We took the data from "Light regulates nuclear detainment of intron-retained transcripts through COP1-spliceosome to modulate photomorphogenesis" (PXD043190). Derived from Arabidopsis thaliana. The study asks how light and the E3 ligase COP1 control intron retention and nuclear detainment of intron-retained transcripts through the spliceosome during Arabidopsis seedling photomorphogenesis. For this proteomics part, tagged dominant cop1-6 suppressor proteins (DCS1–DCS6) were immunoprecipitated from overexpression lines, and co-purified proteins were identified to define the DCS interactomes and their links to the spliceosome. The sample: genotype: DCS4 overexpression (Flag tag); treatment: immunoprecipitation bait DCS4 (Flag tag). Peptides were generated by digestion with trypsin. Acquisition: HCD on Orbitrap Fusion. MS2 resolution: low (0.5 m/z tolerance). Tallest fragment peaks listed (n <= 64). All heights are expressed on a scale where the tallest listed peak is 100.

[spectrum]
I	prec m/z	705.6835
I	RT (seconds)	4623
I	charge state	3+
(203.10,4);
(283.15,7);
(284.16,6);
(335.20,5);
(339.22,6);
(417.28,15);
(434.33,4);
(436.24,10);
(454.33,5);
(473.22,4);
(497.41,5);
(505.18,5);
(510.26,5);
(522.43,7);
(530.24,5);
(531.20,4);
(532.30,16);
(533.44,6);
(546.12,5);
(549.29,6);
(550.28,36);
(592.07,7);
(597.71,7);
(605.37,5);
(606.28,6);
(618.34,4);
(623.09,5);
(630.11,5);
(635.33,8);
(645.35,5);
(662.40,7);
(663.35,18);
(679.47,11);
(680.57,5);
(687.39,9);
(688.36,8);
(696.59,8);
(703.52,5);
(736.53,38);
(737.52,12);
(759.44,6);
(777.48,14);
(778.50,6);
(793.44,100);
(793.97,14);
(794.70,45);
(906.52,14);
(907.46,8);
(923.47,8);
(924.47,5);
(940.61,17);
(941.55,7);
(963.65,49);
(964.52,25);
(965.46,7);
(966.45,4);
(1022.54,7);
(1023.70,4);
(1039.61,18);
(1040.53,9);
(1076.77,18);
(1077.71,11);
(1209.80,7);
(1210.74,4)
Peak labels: 335.20 -> b3 | 417.28 -> y3 | 434.33 -> b4 | 532.30 -> y4 | 533.44 -> y4 M+1 | 549.29 -> b5 | 605.37 -> b11++ | 645.35 -> b6-NH3 | 679.47 -> y5 | 680.57 -> y5 M+1 | 736.53 -> y6 | 737.52 -> y6 M+1 | 759.44 -> b7-H2O | 777.48 -> b7 | 778.50 -> b7 M+1 | 793.44 -> y7 | 906.52 -> y8 | 907.46 -> y8 M+1 | 923.47 -> b8-NH3 | 924.47 -> b8-NH3 M+1 | 940.61 -> b8 | 941.55 -> b8 M+1 | 963.65 -> y9 | 964.52 -> y9 M+1 | 1039.61 -> b9 | 1040.53 -> b9 M+1 | 1076.77 -> y10 | 1077.71 -> y10 M+1 | 1209.80 -> b11 | 1210.74 -> b11 M+1
Putative IDs:
- YGNVDLDYVLGIGGFDLER | 99%
Matched intensity: 61%; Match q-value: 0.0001; Measured neutral mass: 2114.029 Da